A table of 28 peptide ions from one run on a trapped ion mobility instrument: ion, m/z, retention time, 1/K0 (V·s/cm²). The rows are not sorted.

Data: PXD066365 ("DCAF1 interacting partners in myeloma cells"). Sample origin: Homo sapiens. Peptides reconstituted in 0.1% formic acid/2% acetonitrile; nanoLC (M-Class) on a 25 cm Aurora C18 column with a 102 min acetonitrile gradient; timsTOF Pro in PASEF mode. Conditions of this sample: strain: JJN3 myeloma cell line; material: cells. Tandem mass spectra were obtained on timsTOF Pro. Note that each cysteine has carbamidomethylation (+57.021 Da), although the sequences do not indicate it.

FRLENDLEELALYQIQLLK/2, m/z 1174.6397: 112.7 min, 1/K0 1.298
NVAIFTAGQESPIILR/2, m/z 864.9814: 94.3 min, 1/K0 1.068
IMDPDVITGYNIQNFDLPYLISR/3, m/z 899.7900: 112.6 min, 1/K0 1.003
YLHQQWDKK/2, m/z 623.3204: 14.1 min, 1/K0 0.907
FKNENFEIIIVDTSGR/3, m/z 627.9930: 86.4 min, 1/K0 0.830
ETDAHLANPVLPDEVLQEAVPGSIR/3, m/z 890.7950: 97.9 min, 1/K0 0.989
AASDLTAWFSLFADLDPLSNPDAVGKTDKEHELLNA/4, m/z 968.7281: 118.5 min, 1/K0 0.970
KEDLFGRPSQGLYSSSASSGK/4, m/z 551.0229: 54.2 min, 1/K0 0.844
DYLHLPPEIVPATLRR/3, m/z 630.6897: 90.5 min, 1/K0 0.923
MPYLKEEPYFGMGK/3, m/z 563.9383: 80.0 min, 1/K0 0.822
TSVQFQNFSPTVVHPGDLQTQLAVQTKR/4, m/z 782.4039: 88.1 min, 1/K0 0.993
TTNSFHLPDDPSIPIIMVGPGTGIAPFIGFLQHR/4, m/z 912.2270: 113.8 min, 1/K0 1.084
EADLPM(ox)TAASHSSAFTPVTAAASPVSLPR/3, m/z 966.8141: 86.9 min, 1/K0 1.008
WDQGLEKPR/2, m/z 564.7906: 38.4 min, 1/K0 0.876
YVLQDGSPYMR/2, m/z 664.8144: 64.0 min, 1/K0 0.922
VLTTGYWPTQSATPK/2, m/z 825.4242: 72.2 min, 1/K0 1.047
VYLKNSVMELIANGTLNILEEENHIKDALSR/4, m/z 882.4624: 115.1 min, 1/K0 1.052
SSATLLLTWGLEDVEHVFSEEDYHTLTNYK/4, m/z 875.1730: 116.2 min, 1/K0 1.045
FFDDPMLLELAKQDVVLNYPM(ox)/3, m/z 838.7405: 113.5 min, 1/K0 0.945
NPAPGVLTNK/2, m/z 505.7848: 38.9 min, 1/K0 0.817
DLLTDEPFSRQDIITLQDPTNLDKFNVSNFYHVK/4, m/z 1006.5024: 106.4 min, 1/K0 1.151
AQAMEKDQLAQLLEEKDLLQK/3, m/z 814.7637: 88.9 min, 1/K0 1.029
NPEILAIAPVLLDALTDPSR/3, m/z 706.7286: 118.0 min, 1/K0 0.992
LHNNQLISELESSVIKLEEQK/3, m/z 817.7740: 102.0 min, 1/K0 1.045
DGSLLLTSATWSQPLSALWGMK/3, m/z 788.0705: 116.5 min, 1/K0 1.030
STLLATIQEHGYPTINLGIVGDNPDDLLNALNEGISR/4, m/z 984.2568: 113.9 min, 1/K0 1.162
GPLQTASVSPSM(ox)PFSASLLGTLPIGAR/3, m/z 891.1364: 106.2 min, 1/K0 1.132
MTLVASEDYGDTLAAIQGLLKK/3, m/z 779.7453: 108.0 min, 1/K0 1.023